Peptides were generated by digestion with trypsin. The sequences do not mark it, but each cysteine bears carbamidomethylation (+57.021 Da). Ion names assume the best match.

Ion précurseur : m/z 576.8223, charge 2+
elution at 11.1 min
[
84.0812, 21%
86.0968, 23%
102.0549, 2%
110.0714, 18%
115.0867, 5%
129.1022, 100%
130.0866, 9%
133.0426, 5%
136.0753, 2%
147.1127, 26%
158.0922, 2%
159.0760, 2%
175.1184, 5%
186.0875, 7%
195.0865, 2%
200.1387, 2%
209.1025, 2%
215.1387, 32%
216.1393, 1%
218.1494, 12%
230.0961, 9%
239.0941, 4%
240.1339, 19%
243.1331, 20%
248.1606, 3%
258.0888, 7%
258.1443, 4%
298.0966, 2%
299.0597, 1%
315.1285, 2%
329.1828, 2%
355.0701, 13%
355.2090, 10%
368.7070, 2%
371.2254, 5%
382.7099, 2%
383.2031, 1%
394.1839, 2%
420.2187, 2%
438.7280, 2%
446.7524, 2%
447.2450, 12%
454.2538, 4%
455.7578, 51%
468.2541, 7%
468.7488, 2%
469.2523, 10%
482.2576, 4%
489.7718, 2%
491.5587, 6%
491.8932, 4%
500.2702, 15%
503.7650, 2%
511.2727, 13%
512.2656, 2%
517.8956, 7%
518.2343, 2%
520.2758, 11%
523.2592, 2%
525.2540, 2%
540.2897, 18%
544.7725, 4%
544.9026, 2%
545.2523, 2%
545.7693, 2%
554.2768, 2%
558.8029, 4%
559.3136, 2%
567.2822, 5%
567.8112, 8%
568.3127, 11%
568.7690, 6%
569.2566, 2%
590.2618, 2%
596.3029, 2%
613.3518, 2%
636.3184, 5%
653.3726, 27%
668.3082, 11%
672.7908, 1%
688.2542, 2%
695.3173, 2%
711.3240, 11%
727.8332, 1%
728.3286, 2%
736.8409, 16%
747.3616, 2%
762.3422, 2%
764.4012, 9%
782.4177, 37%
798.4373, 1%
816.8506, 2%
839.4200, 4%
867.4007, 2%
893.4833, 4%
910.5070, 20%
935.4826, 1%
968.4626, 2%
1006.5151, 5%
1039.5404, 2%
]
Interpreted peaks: 147.1127: y1 +K, 218.1494: y2 +A, 355.2090: y3 +H, 469.2523: y4 +N, 540.2897: y5 +A, 653.3726: y6 +I, 782.4177: y7 +E, 910.5070: y8 +K, 455.7578: y8²⁺, 1039.5404: y9 +E, 520.2758: y9²⁺, 243.1331: b2 +LE, 371.2254: b3 +K, 500.2702: b4 +E, 613.3518: b5 +I, 798.4373: b7 +AN, 935.4826: b8 +H, 468.2541: b8²⁺, 1006.5151: b9 +A, 503.7650: b9²⁺, 129.1022: y1-H2O, 130.0866: y1-NH3, 200.1387: y2-H2O, 523.2592: y5-NH3, 764.4012: y7-H2O, 382.7099: y7-H2O²⁺, 383.2031: y7-NH3²⁺, 893.4833: y8-NH3, 446.7524: y8-H2O²⁺, 447.2450: y8-NH3²⁺, 511.2727: y9-H2O²⁺, 482.2576: b4-H2O, 215.1387: a2, 567.8112: p-H2O²⁺, 568.3127: p-NH3²⁺, 158.0922: int AN-CO, 186.0875: int AN, 209.1025: int HA, 240.1339: int EK-H2O, 258.1443: int EK, 394.1839: int ANHA, 84.0812: immonium K-NH3, 86.0968: immonium L/I, 102.0549: immonium E, 110.0714: immonium H
Best match: LEKEIANHAK
ID confidence: confident
Calculated mass: 1151.6299 Da
Error: +0.2 ppm
Share of listed intensity explained: 74%
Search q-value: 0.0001
Neutral mass: 1151.630 Da
Residues whose order the peaks leave open: none